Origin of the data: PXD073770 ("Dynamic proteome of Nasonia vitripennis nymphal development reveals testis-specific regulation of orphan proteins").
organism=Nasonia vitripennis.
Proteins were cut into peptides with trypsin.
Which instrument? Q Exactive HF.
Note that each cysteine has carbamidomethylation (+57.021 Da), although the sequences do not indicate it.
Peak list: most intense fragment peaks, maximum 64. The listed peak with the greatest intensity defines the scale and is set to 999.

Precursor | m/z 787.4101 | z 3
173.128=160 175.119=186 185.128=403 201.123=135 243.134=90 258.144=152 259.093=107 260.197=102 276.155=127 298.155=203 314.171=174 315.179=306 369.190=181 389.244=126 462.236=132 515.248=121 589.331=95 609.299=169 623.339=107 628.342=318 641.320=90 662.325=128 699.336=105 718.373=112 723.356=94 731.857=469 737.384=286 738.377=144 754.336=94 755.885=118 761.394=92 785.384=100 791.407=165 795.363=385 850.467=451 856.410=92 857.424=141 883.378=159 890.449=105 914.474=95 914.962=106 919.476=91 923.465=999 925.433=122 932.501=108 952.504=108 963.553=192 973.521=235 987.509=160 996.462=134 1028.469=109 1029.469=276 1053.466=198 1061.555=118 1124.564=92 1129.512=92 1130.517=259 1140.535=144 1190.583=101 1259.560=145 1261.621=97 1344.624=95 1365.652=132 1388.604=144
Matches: {"LSWKPPKDDGGSEILNYAIEK": "confident"}
Modifications: none; Monoisotopic mass: 2359.2060 Da; Share of listed intensity explained: 33%; Precursor neutral mass: 2359.208 Da; Order not fixed by the main ion series: L1-S2, P5-G10, G11-E13, Y17-A18, E20-K21
Fragment assignments:
a2+	173.128
b2+	201.123
y2-H2O+	258.144
y2+	276.155
y6++	369.190
y3+	389.244
int. LNYA	462.236
y5+	623.339
b13++	699.336
y6+	737.384
b14++	755.885
y7+	850.467
y17-NH3++	914.962
y17++	923.465
y8+	963.553
y18++	987.509
b10+	1124.564
Probable co-eluting peptide: AIEETGDAFDAFASK, charge 2, m/z 786.36; its peaks: b2+ 185.128, b3+ 314.171, y7+ 785.384, y10+ 1028.469, y11+ 1129.512